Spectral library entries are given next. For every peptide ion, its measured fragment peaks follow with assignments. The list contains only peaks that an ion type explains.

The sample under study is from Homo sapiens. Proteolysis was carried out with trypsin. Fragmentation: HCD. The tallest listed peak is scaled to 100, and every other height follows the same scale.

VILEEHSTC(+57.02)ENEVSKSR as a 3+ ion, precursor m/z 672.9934
	175.119;9 "y1"
	185.165;94 "a2"
	213.160;42 "b2"
	262.151;9 "y2"
	477.278;32 "y4"
	576.348;20 "y5"
	602.276;22 "y15³⁺"
	639.974;6 "y16³⁺"
	705.389;7 "y6"
	708.316;7 "y12-H2O²⁺"
	717.326;29 "y12²⁺"
	772.835;6 "y13-H2O²⁺"
	781.846;7 "y13²⁺"
	837.359;9 "y14-H2O²⁺"
	846.369;32 "y14²⁺"
	893.902;9 "y15-H2O²⁺"
	894.398;20 "y15-NH3²⁺"
	902.909;100 "y15²⁺"
	959.443;13 "y16²⁺"
	1296.582;8 "y11"
ID confidence: almost certain, 99%